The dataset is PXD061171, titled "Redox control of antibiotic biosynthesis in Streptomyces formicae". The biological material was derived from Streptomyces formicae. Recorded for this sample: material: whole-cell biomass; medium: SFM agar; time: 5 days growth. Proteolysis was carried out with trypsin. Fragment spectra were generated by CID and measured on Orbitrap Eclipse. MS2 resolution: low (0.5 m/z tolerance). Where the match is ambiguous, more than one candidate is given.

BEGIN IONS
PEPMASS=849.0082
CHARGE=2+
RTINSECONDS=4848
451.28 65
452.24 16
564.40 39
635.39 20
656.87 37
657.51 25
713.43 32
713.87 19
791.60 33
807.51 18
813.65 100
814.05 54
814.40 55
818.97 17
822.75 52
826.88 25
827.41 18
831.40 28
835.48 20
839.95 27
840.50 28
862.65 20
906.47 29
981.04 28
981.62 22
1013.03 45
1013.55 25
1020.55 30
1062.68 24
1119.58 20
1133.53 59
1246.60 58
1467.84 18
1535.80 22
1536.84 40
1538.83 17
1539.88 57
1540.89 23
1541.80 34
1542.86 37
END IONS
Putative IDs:
#1 [+304.2071]-SNESLANLLK[+304.2071] - 99%
Mods: a TMTpro tag on the N-terminus and a TMTpro tag on K10; Theoretical neutral mass: 1696.0016 Da; Error: +0.1 ppm; Intensity explained: 33%; Precursor neutral mass: 1696.002 Da
Peak identities:
451.28	y1+
452.24	y1+ isotope
564.40	y2+
635.39	b3+
791.60	y4+
835.48	b5+
839.95	prec-H2O++
862.65	y5+
906.47	b6+
1020.55	b7+
1062.68	y7+
1133.53	b8+
1246.60	b9+